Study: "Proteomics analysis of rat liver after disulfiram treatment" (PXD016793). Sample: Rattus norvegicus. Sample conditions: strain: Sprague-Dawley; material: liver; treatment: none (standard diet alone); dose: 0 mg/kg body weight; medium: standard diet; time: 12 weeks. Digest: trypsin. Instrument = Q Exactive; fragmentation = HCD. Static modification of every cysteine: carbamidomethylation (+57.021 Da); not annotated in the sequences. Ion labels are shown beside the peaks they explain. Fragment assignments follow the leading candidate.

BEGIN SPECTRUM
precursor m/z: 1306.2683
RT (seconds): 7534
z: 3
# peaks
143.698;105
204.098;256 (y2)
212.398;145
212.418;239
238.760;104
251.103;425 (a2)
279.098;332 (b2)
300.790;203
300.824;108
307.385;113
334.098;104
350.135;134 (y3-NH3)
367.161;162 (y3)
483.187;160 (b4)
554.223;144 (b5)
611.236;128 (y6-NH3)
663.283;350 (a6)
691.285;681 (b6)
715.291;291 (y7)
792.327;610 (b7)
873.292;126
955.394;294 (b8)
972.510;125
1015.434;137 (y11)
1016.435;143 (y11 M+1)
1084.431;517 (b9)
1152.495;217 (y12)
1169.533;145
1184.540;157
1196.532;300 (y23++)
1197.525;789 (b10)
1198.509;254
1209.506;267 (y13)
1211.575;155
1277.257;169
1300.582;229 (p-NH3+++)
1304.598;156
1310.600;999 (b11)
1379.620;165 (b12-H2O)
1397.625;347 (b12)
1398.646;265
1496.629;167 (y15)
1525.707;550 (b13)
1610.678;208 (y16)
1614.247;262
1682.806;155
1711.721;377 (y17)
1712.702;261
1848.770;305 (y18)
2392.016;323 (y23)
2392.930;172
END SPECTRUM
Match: DYFGAHTYELLSKPGEFIHTNWTGHGGSVSSSSYNA
Conf.: firm
PTMs: none | Formula: C176H246N46O57 | Monoisotopic mass: 3915.7765 Da | Precursor error: +1.7 ppm